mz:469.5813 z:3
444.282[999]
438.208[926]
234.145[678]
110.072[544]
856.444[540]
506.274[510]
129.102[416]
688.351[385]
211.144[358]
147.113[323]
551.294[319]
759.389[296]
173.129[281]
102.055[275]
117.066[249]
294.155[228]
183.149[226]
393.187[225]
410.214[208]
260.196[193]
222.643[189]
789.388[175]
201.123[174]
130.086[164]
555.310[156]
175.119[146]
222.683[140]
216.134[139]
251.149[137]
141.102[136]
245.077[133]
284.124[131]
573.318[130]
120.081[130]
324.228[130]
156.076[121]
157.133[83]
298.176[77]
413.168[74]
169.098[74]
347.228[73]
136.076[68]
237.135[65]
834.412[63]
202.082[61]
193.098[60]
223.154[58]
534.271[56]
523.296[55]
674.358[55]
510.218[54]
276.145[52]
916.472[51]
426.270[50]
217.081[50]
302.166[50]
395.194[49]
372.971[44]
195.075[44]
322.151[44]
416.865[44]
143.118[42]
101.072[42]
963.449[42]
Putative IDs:
* [+57.0215]-SGVHLPADEPISK [medium]
Ions assigned: [(102.055, "imm. E"), (110.072, "imm. H"), (117.066, "a1"), (129.102, "y1-H2O"), (130.086, "y1-NH3"), (141.102, "PA-CO internal"), (147.113, "y1"), (169.098, "PA internal"), (173.129, "IS-CO internal"), (183.149, "LP-CO internal"), (201.123, "IS internal"), (202.082, "b2"), (211.144, "LP internal"), (216.134, "y2-H2O"), (217.081, "DE-CO internal"), (222.643, "y4 2+"), (223.154, "HL-CO internal"), (234.145, "y2"), (237.135, "VH internal"), (245.077, "DE internal"), (251.149, "HL internal"), (284.124, "PAD internal"), (294.155, "GVH internal"), (298.176, "PIS internal"), (347.228, "y3"), (410.214, "a4"), (413.168, "PADE internal"), (426.270, "y4-H2O"), (438.208, "b4"), (444.282, "y4"), (510.218, "PADEP internal"), (523.296, "a5"), (551.294, "b5"), (555.310, "y5-H2O"), (573.318, "y5"), (688.351, "y6"), (759.389, "y7"), (834.412, "b8"), (856.444, "y8"), (963.449, "b9")]

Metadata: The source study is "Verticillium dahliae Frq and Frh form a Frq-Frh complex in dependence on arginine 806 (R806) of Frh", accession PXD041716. Species: Verticillium dahliae JR2. Conditions of this sample: strain: JR2; material: mycelium; medium: simulated xylem medium; time: 2 days; extract: GFP pull-down eluate. Cleaved with trypsin. Spectrometer: Q Exactive HF. Peaks come from MaxQuant's processed lists, in which most multiply charged fragments are given as 1+.